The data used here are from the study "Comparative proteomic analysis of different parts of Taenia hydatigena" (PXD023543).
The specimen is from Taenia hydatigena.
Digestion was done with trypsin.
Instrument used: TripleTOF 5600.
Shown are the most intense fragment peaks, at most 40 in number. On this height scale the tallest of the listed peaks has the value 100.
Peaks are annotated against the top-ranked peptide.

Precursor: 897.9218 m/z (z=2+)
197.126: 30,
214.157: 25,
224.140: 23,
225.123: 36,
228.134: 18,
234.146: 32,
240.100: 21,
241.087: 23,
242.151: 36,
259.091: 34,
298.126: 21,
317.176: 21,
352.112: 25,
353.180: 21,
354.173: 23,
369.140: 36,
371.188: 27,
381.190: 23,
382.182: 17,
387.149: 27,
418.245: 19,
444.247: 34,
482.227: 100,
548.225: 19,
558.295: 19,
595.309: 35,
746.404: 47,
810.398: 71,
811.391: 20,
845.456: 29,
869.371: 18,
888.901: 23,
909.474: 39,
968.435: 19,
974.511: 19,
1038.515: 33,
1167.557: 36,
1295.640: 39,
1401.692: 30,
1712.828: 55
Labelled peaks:
mz,ion
234.15,y2
482.23,y4
595.31,y5
810.40,y7
909.47,y8
1038.52,y9
1167.56,y10
1295.64,y11
242.15,b2
371.19,b3
746.40,y7-CH4SO
974.51,y9-CH4SO
224.14,b2-H2O
225.12,b2-NH3
353.18,b3-H2O
968.44,b8-NH3
214.16,a2
259.09,int EE
369.14,int EEQ-H2O
387.15,int EEQ
Matches:
1. QLEEQEEVSQLTM(ox)SK | 0.99
PTMs: oxidation on M13
Elemental formula: C73H123N19O31S
Precursor error: -3.5 ppm
Matched intensity: 60%
Bonds covered: 10 of 14
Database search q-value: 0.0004
Order not fixed by the main ion series: Q1-L2, S9-Q10, T12-M13, S14-K15